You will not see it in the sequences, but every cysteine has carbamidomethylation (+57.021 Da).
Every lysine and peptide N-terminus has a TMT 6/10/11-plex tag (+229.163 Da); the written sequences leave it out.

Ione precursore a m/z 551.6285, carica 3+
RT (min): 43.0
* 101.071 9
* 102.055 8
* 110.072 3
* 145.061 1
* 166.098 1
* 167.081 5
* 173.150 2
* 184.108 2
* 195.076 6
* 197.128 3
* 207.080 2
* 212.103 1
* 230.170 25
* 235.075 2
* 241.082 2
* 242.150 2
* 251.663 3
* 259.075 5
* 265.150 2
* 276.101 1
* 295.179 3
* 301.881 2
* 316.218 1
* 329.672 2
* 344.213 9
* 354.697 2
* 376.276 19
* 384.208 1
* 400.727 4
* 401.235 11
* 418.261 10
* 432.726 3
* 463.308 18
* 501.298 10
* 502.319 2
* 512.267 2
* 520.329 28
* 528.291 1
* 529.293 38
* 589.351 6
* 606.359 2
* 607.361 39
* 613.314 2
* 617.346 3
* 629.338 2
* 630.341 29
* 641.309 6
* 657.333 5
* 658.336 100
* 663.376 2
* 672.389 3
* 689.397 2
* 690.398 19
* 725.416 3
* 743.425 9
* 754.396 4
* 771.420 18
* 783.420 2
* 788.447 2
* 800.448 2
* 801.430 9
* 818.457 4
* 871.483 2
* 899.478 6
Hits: {"NGQEIQM(ox)SGSK": "almost certain"}
Formula: C62[13C]8H119N17[15N]2O24S; Calculated monoisotopic mass: 1651.8605 Da; Error: +1.9 ppm; Intensity explained: 83%; Bond coverage: 10 of 10; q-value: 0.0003; Species: Mus musculus; Residues whose order the peaks leave open: none
Peak assignments: 658.336 (b4); 607.361 (y4); 529.293 (b3); 630.341 (a4); 520.329 (y3); 230.170 (intact tag); 690.398 (y5-CH4SO); 376.276 (y1); 771.420 (b5); 463.308 (y2); 401.235 (b2); 501.298 (a3); 101.071 (immonium Q); 344.213 (b1); 743.425 (a5); 102.055 (immonium E); 899.478 (b6); 589.351 (y4-H2O); 641.309 (b4-NH3); 754.396 (y5); 818.457 (y6-CH4SO); 295.179 (y4-H2O++); 432.726 (y6-H2O++); 251.663 (y3-H2O++); 242.150 (int(IQ)); 512.267 (b3-NH3); 207.080 (int(M(ox)S-CO)); 235.075 (int(M(ox)S)); 871.483 (a6); 502.319 (y3-H2O); 145.061 (int(SG)); 384.208 (b2-NH3); 316.218 (a1); 276.101 (int(QM(ox)))

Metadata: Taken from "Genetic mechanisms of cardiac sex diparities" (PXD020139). Taxonomy: Mus musculus. The study examines sex differences in mouse heart proteomes across the genetically diverse Collaborative Cross founder strains, in four core genotypes mice separating hormonal from chromosomal effects, and in embryonic day 9.5 hearts. Adult hearts were quantified with TMT 10-plex sets mixing sexes and strains or genotypes; embryonic hearts were analysed label-free. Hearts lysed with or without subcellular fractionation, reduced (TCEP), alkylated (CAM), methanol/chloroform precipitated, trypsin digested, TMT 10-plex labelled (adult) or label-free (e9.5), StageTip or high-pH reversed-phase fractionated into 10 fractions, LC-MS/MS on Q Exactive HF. Experimental condition: material: heart; mixed conditions: sexes and strains or genotypes in one TMT set; fraction: 3. Cleaved with trypsin. Acquired on Q Exactive HF with HCD.